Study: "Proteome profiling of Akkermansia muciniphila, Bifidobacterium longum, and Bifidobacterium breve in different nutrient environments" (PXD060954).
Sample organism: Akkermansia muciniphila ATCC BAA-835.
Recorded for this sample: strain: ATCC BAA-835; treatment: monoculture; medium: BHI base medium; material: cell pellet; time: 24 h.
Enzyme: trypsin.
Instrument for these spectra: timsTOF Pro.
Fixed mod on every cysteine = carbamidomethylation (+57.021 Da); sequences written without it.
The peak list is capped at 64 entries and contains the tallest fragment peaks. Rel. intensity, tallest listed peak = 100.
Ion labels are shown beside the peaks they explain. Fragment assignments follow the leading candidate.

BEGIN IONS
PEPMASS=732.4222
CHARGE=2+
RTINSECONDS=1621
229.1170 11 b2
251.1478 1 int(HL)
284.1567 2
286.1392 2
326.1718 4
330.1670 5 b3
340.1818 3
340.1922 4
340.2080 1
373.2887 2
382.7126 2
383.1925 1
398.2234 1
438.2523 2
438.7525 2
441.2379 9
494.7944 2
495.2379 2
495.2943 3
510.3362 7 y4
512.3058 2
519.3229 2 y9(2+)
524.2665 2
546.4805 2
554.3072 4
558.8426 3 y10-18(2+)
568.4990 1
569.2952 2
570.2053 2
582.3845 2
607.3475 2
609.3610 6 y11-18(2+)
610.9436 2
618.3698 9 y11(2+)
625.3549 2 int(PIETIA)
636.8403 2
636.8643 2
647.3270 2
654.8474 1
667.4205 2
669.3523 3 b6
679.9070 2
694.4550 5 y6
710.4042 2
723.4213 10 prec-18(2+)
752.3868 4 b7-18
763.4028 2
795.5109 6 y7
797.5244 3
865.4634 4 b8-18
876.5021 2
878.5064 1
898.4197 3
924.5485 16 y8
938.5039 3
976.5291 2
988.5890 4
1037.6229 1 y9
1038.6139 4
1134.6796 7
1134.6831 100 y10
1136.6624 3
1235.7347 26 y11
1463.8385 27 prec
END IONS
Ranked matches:
  DLTPIETIAHLLK | secure
Chemical formula: C67H114N16O20
Calculated mass: 1462.8395 Da
Error: -6.6 ppm
Intensity explained: 70%
Cleavages seen: 7 of 12
From protein: Glyceraldehyde-3-phosphate dehydrogenase (Amuc_1417, B2UKW7)
Residues: 33-45
Specificity: one end was not made by the enzyme
Stretches of unproven order: D1-L2, I8-A9, H10-K13